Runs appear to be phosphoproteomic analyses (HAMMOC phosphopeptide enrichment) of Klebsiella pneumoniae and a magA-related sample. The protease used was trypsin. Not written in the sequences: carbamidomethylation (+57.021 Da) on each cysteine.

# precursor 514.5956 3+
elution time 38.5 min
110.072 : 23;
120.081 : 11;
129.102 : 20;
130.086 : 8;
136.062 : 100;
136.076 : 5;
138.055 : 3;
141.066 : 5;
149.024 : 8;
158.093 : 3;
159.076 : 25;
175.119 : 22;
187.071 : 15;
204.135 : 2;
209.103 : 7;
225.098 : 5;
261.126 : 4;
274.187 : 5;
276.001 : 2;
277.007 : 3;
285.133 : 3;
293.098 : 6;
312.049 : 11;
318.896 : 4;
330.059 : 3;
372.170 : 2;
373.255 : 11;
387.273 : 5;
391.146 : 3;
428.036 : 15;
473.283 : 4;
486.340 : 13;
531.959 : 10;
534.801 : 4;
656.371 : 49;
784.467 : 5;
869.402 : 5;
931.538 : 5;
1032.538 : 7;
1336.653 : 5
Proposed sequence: DAAESHFKPGDVLR
Reliability: 99%
Modifications: none
Chemical formula: C67H104N20O22
Theoretical neutral mass: 1540.7634 Da
Precursor error: +1.0 ppm
Observed mass: 1540.765 Da
Marked peaks:
110.072 : 23 = imm. H;
120.081 : 11 = imm. F;
129.102 : 20 = none;
130.086 : 8 = none;
136.062 : 100 = none;
136.076 : 5 = none;
138.055 : 3 = none;
141.066 : 5 = none;
149.024 : 8 = none;
158.093 : 3 = y1-17;
159.076 : 25 = a2;
175.119 : 22 = y1;
187.071 : 15 = b2;
204.135 : 2 = none;
209.103 : 7 = none;
225.098 : 5 = none;
261.126 : 4 = none;
274.187 : 5 = none;
276.001 : 2 = none;
277.007 : 3 = none;
285.133 : 3 = none;
293.098 : 6 = none;
312.049 : 11 = none;
318.896 : 4 = none;
330.059 : 3 = none;
372.170 : 2 = none;
373.255 : 11 = none;
387.273 : 5 = y3;
391.146 : 3 = none;
428.036 : 15 = none;
473.283 : 4 = none;
486.340 : 13 = none;
531.959 : 10 = none;
534.801 : 4 = y9^2;
656.371 : 49 = y6;
784.467 : 5 = y7;
869.402 : 5 = none;
931.538 : 5 = y8;
1032.538 : 7 = none;
1336.653 : 5 = none